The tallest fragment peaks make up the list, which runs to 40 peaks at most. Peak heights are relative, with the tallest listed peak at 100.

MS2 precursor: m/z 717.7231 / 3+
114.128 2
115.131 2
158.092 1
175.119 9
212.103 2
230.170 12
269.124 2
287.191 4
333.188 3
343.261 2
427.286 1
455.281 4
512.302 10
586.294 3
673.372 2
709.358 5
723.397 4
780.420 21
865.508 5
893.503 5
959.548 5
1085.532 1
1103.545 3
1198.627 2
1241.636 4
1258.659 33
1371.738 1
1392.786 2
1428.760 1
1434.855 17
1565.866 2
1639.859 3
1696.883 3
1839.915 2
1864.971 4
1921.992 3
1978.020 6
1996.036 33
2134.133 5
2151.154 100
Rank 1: [TMT6plex]-GPAGPNGIP[Oxidation]GEK[TMT6plex]GP[Oxidation]AGER - toss-up
Precursor neutral mass: 2150.147 Da
Peak labels: 158.092 -> y1-NH3, 175.119 -> y1, 230.170 -> tag ion, 269.124 -> internal-GPN, 287.191 -> b1, 427.286 -> a3, 455.281 -> b3, 512.302 -> b4, 723.397 -> b6, 780.420 -> b7, 865.508 -> a8, 893.503 -> b8, 959.548 -> y7, 1241.636 -> y10-NH3, 1258.659 -> y10, 1371.738 -> y11, 1428.760 -> y12, 1639.859 -> y14, 1696.883 -> y15, 1864.971 -> y17, 2151.154 -> prec

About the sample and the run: Species sampled: Homo sapiens. Recorded for this sample: material: esophageal biopsy; multiplexed: Barrett's esophagus, paired adjacent normal and non-Barrett's control biopsies. The protease here was trypsin. Recorded on Q Exactive HF-X. The software merged each recognised isotope cluster into one peak at charge 1.